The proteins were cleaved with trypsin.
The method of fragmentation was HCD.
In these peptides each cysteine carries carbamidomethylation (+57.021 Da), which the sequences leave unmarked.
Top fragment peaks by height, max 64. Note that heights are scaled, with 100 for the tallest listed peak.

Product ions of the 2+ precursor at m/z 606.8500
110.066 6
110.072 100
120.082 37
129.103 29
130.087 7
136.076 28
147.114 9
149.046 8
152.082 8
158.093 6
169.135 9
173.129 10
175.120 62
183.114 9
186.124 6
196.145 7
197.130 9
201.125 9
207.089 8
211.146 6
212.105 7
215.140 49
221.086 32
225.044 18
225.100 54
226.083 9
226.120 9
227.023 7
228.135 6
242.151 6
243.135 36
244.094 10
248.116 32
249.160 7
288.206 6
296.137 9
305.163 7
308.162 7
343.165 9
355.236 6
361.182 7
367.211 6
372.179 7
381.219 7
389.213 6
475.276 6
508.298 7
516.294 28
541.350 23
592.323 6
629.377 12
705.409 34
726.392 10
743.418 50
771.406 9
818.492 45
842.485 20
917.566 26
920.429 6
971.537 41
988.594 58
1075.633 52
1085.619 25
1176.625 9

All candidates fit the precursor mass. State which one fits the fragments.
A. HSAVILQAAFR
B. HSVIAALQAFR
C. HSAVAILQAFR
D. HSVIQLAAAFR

Answer: A
Matched b and y ion counts: 10 for A, 6 for B, 7 for C and 4 for D.

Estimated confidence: firm
Identified fragments: 175.120 is y(1); 592.323 is y(5); 705.409 is y(6); 818.492 is y(7); 917.566 is y(8); 988.594 is y(9); 1075.633 is y(10); 225.100 is b(2); 296.137 is b(3); 508.298 is b(5); 158.093 is y(1)-NH3; 305.163 is y(2)-NH3; 207.089 is b(2)-H2O; 242.151 is internal-LQ; 355.236 is internal-ILQ; 110.072 is Imm-H; 120.082 is Imm-F